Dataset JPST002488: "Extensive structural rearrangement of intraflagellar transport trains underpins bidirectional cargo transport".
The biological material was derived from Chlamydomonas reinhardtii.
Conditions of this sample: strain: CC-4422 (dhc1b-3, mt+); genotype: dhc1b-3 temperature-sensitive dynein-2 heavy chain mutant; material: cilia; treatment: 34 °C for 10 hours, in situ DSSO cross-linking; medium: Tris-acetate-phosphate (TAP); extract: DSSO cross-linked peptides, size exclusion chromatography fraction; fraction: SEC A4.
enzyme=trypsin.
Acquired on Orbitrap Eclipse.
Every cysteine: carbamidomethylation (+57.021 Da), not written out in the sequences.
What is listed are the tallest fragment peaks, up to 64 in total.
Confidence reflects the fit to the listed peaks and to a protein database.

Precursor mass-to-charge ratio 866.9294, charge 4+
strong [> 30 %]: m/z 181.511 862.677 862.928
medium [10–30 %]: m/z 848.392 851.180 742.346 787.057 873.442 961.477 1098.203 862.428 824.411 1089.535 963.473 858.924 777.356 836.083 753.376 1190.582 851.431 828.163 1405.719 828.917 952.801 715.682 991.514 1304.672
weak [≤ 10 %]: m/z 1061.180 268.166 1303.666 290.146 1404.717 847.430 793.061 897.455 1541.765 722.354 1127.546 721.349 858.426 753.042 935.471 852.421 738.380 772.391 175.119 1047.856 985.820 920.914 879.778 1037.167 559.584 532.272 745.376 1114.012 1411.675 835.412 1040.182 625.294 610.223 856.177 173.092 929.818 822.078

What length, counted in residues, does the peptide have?
A total of 31 residues.

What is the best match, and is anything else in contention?
ATLADHEQM(ox)LGGKDPLMVHTLTQLANMLEDR - high

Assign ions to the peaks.
y(1): 175.119
y(2): 290.146
y(4): 532.272
y(6): 777.356
y(7): 848.392
y(8): 961.477
y(9): 1089.535
y(10): 1190.582
y(11): 1303.666
y(12): 1404.717
y(13): 1541.765
y(17)^2: 991.514
y(25)^3: 952.801
y(29)^3: 1098.203
b(2): 173.092
b(14)^2: 742.346
b(20)^3: 721.349
b(23)^3: 835.412
b(3)-18: 268.166
precursor-18^4: 862.428
precursor-17^4: 862.677
precursor-17^4+i: 862.928
y(11)+i: 1304.672
y(12)+i: 1405.719

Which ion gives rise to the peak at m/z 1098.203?
m/z 1098.203, ion y(29)^3, the last 29 residues (LADHEQMLGGKDPLMVHTLTQLANMLEDR), charge 3+.

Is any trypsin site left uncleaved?
Uncut after K13; total 1.

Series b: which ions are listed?
b2, b14, b20 and b23.

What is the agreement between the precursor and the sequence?
Computed m/z 866.9297, giving -0.4 ppm error.